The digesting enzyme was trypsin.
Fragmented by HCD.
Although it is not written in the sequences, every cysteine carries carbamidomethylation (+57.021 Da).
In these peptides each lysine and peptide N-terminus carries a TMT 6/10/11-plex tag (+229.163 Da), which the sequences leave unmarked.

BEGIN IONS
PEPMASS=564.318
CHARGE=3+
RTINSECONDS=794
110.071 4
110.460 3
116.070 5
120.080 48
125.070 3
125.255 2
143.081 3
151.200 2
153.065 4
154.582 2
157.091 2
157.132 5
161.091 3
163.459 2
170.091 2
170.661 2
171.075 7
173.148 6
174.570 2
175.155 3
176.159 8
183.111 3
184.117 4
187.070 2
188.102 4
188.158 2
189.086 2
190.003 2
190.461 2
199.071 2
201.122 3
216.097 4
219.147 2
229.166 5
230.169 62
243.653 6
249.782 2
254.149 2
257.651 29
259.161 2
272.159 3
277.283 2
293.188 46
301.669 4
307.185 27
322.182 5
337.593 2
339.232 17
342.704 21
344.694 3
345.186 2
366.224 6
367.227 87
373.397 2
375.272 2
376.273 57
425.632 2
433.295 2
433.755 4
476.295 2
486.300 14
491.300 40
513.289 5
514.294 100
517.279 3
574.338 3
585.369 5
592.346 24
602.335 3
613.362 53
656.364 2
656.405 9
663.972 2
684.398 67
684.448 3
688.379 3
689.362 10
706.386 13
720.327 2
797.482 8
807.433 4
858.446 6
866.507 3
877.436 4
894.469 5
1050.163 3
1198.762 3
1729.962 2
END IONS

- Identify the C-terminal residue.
  Lysine (K)

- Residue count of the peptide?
  Number of residues: 11.

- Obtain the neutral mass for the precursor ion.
  1689.932 Da, from (m/z − 1.00728) × 3.

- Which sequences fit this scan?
  HFVALSTNTDK
Estimated confidence: high, 99%
Alternatives: none close

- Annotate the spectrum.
  514.294 = b2, 367.227 = b1, 684.398 = b4, 230.169 = tag ion, 376.273 = y1, 613.362 = b3, 120.080 = imm. F, 491.300 = y2, 257.651 = b2^2, 307.185 = b3^2, 592.346 = y3, 342.704 = b4^2, 339.232 = a1, 486.300 = a2, 706.386 = y4, 689.362 = y4-NH3, 656.405 = a4, 797.482 = b5, 171.075 = internal-ST-H2O, 585.369 = a3, 894.469 = y6, 188.102 = internal-TN-CO, 433.755 = b6-H2O^2, 807.433 = y5, 184.117 = b1^2, 110.071 = imm. H, 216.097 = internal-TN, 877.436 = y6-NH3, 161.091 = internal-ST-CO, 866.507 = b6-H2O, 344.694 = y4-H2O^2, 272.159 = internal-ALS, 688.379 = y4-H2O, 574.338 = y3-H2O, 183.111 = internal-LS-H2O, 201.122 = internal-LS, 254.149 = internal-ALS-H2O, 345.186 = y4-NH3^2, 189.086 = internal-ST

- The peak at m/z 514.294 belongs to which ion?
  Ion b2 is the peak at m/z 514.294: the first 2 residues (HF), charge 1+.

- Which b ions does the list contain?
  b1, b2, b3, b4 and b5.

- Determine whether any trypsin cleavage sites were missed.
  Missed sites: 0.

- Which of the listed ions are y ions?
  y1, y2, y3, y4, y5 and y6.